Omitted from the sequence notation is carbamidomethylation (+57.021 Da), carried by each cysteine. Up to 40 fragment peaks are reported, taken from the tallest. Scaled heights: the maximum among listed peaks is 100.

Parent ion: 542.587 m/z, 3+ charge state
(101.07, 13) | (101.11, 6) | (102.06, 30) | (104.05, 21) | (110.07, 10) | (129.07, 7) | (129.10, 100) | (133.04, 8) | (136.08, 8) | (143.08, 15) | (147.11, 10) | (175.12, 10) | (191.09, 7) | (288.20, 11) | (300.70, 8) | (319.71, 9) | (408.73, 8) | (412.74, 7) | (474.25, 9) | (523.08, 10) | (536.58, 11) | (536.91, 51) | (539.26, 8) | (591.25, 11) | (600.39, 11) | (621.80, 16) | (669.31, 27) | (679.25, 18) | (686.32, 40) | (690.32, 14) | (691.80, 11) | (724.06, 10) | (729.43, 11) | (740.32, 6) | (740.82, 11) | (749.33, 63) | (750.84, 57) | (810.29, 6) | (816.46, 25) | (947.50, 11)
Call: no reliable match
Neutral mass: 1624.739 Da

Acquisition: Conditions of this sample: material: tempeh; extract: SDS lysate, S-Trap tryptic peptides. Digested with trypsin. The spectra come from Orbitrap Exploris 480, and fragmentation was by HCD.